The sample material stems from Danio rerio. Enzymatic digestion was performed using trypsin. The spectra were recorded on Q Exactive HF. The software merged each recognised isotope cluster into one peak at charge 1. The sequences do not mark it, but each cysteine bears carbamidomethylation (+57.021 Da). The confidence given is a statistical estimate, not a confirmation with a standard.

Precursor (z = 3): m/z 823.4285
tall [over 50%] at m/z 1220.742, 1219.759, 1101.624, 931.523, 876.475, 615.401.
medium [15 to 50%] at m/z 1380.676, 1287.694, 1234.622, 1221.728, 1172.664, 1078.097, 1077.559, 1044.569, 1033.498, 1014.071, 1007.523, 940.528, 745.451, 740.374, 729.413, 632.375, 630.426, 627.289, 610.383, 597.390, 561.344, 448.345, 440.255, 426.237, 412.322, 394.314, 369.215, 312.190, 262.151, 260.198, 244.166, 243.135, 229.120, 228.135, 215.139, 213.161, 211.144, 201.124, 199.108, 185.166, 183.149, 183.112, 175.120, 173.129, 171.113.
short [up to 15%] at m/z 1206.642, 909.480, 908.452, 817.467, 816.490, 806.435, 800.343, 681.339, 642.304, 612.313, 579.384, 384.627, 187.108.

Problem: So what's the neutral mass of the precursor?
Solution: 2467.264 Da, found by subtracting 1.00728 from the m/z and multiplying the difference by 3.

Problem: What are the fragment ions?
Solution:
y1 +R: 175.120
y2 +S: 262.151
y5 +SVL: 561.344
y6 +A: 632.375
y7 +L: 745.451
y8 +A: 816.490
y9 +D: 931.523
y11 +GL: 1101.624
y12 +A: 1172.664
y13 +D: 1287.694
b5: 627.289
b6 +I: 740.374

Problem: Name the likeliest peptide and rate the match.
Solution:
1) NQQQQIIEAQDAGLDALASVLSR (confidence 99%)

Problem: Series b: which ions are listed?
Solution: b5 and b6.

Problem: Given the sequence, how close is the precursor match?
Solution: Compared with the calculated m/z (823.4295), the error amounts to -1.2 ppm.